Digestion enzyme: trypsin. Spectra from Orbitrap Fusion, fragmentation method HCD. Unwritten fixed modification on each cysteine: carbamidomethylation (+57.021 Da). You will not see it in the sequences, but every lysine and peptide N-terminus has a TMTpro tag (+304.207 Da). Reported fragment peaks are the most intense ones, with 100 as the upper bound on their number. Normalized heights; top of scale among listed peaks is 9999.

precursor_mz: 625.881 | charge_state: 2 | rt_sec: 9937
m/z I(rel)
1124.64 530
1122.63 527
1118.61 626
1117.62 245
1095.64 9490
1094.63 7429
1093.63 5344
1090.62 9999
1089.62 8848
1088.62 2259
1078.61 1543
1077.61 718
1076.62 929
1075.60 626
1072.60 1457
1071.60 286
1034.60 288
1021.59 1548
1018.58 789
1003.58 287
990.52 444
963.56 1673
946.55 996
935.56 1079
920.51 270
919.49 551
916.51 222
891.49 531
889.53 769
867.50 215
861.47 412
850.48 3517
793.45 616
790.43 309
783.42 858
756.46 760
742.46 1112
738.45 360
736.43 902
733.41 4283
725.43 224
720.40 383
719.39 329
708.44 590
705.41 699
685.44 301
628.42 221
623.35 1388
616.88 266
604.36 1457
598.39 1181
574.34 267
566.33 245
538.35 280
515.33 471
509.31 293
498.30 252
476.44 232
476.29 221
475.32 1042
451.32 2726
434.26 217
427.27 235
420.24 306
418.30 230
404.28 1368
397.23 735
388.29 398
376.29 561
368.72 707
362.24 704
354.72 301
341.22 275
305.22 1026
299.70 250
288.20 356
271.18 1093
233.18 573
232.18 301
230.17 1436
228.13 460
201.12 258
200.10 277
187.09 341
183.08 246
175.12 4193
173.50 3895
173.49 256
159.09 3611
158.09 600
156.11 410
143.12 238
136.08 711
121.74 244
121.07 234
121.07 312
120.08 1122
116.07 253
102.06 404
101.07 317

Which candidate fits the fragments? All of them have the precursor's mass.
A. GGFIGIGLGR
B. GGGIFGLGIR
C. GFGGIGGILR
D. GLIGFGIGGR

Answer: C (GFGGIGGILR). How many b and y ions match? 8 for A, 10 for B, 15 for C and 5 for D.

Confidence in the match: 99%
Fragment assignments: [(175.12, "y1+"), (850.48, "b7+"), (963.56, "b8+"), (623.35, "b4+"), (120.08, "imm F"), (742.46, "y8+"), (271.18, "y2-NH3+"), (935.56, "a8+"), (305.22, "whole tag"), (736.43, "b5+"), (889.53, "y9+"), (362.24, "b1+"), (793.45, "b6+"), (158.09, "y1-NH3+"), (708.44, "a5+"), (515.33, "y5+"), (288.20, "y2+"), (685.44, "y7+"), (509.31, "b2+"), (616.88, "p-H2O++"), (498.30, "y5-NH3+"), (566.33, "b3+"), (725.43, "y8-NH3+"), (628.42, "y6+")]